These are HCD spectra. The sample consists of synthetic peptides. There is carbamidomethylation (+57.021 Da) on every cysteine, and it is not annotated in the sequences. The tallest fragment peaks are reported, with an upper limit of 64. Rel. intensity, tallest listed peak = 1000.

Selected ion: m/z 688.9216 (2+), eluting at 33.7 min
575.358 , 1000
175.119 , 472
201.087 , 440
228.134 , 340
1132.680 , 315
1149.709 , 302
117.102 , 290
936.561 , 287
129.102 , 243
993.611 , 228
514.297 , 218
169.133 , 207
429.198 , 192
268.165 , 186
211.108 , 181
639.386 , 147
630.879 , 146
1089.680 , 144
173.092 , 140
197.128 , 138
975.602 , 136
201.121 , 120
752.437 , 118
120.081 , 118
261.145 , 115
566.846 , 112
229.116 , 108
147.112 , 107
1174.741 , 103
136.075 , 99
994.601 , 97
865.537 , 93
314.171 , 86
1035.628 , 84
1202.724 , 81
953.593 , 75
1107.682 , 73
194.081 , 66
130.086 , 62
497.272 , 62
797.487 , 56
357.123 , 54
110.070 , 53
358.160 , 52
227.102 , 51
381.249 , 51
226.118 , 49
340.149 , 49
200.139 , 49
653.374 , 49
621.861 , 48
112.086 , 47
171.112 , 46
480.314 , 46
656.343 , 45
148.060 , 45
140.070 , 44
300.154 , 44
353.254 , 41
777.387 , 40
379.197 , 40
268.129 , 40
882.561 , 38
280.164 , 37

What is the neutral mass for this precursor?
1375.829 Da = 2 × (m/z − 1.00728).

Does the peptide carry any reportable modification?
No, none to report.

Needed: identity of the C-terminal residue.
R, that is, arginine.

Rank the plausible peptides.
VQPVAIVRPLER (99%)

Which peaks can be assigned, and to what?
575.358: y10++, 175.119: y1, 228.134: b2, 1132.680: y10-NH3, 1149.709: y10, 936.561: y8-NH3, 514.297: y4, 169.133: int PV-CO, 268.165: int PVA, 211.108: b2-NH3, 639.386: y11++, 630.879: y11-NH3++, 197.128: int PV, 752.437: y6-NH3, 566.846: y10-NH3++, 1035.628: y9-NH3, 1202.724: b11, 953.593: y8, 497.272: y4-NH3, 381.249: int PVAI, 226.118: int QP, 200.139: a2, 653.374: y5-NH3, 112.086: immonium R-NH3, 171.112: int VA, 480.314: int PVAIV

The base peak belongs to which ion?
The peak at m/z 575.358 is the ion y10++, which here means the last 10 residues (PVAIVRPLER), charge 2+.

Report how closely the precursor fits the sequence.
Referenced to the computed m/z of 688.9223, the error is -1.0 ppm.